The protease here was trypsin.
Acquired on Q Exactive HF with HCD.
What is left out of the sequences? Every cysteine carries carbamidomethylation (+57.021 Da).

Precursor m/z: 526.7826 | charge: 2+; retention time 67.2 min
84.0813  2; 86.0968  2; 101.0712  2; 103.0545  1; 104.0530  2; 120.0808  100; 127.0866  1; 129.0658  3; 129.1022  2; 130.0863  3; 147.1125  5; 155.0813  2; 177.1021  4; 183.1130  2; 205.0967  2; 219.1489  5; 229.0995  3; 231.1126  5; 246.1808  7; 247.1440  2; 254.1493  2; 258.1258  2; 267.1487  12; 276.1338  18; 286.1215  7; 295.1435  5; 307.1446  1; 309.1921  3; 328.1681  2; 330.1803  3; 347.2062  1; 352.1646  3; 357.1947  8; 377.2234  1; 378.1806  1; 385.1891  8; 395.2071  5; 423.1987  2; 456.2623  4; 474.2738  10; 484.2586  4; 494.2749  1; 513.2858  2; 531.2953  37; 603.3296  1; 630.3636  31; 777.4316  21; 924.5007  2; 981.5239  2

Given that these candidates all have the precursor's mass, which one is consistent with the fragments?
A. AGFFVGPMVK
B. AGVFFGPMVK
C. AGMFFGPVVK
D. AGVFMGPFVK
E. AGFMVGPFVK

Answer: A (AGFFVGPMVK).

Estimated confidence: high, 99%
Peak identities:
ion	m/z
immonium K-17	84.08
a2	101.07
immonium M	104.05
immonium F	120.08
GP-28 internal	127.09
b2	129.07
y1-18	129.10
y1-17	130.09
y1	147.11
GP internal	155.08
GF-28 internal	177.10
GF internal	205.10
FV-28 internal	219.15
PM internal	229.10
y2	246.18
FV internal	247.14
VGP internal	254.15
b3-18	258.13
FF-28 internal	267.15
b3	276.13
GPM internal	286.12
FF internal	295.14
PMV internal	328.17
GFF internal	352.16
y3	377.22
VGPM internal	385.19
a4	395.21
b4	423.20
y4-18	456.26
y4	474.27
y5	531.30
y6	630.36
y7	777.43
y8	924.50
y9	981.52